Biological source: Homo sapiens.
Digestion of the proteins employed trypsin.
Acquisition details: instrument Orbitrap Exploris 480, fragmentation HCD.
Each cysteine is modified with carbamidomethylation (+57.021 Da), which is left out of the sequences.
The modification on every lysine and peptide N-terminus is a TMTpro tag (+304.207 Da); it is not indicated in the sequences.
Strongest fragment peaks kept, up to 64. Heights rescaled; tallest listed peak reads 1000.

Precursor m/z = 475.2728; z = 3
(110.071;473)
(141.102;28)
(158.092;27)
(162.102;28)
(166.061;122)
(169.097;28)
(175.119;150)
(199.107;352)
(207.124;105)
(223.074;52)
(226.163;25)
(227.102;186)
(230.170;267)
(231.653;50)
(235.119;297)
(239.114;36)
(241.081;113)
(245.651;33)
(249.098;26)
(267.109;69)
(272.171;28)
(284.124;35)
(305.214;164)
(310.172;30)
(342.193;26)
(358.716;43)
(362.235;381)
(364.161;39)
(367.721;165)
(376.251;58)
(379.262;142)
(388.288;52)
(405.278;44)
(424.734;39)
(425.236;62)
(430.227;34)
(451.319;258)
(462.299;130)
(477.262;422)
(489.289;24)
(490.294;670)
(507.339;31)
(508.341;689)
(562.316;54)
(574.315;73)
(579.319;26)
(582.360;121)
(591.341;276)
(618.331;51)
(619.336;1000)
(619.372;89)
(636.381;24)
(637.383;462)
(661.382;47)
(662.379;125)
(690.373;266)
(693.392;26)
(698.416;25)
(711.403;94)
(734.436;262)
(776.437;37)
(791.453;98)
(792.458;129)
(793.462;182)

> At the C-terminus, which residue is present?
K = lysine.

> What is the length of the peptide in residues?
It contains 8 residues.

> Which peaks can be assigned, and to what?
y1 at 451.319, y1++ at 226.163, y2 at 508.341, y3 at 637.383, y4 at 734.436, y4++ at 367.721, b1 at 362.235, b2 at 490.294, b3 at 619.336, b4 at 690.373, y3-H2O at 619.372, y4-H2O++ at 358.716, a2 at 462.299, a3 at 591.341, a4 at 662.379, internal-AP-CO at 141.102, internal-AP at 169.097, internal-PE-CO at 199.107, internal-PE at 227.102, internal-PEG at 284.124, tag ion at 305.214

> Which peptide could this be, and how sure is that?
GQEAPEGK
Probability: 0.99

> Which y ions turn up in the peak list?
y1, y2, y3 and y4.